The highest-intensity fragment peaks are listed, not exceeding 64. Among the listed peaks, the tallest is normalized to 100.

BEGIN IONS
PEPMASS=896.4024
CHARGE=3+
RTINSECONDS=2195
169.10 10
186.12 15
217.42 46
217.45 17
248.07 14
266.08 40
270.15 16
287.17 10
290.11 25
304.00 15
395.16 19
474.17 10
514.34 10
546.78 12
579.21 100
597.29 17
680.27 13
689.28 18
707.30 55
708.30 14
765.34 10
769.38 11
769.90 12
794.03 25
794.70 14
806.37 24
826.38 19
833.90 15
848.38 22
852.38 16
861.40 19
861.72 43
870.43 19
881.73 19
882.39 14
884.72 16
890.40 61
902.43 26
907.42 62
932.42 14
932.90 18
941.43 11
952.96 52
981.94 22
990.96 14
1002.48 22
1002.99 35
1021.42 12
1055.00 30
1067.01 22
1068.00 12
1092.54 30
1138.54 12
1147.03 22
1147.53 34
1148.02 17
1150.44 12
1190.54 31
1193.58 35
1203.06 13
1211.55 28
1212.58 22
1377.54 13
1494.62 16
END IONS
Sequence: GSYSC(cam)EVTHEGSTVTK(cam)TVKPSEC(cam)S, strong
Molecular formula: C109H175N31O44S2 | Precursor error: +0.1 ppm | Explained intensity: 74% | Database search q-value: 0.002 | Residues the ladder does not order: G1-S2, G11-V14, P20-S21, C23-S24
Marked peaks:
- y2+, 266.08
- y5+, 579.21
- y6+, 707.30
- y7+, 806.37
- y8+, 907.42
- y9+, 1092.54
- y9++, 546.78
- y10+, 1193.58
- y10++, 597.29
- y14++, 769.38
- y15++, 833.90
- y16++, 902.43
- y17++, 952.96
- y18++, 1002.48
- y19++, 1067.01
- y21++, 1190.54
- y21+++, 794.03
- y22+++, 848.38
- b4+, 395.16
- b9+, 1021.42
- b10+, 1150.44
- b14+, 1494.62
- b17++, 941.43
- b18++, 990.96
- b19++, 1055.00
- b21++, 1147.03
- b22++, 1211.55
- y2-H2O+, 248.07
- y6-H2O+, 689.28
- b3-H2O+, 290.11
- b13-H2O+, 1377.54
- b16-NH3++, 882.39
- b17-H2O++, 932.42
- b17-NH3++, 932.90
- b18-H2O++, 981.94
- b21-NH3++, 1138.54
- b22-NH3++, 1203.06
- precursor-H2O+++, 890.40
- TK(cam) internal, 287.17
- PSEC(cam) internal, 474.17
- K(cam)TVK internal, 514.34
- y18++ M+1, 1002.99
- b21++ M+1, 1147.53

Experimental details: Derived from Bos taurus. Experimental condition: material: testes parenchyma. Proteins were digested with trypsin. Spectra were recorded on Q Exactive using HCD fragmentation.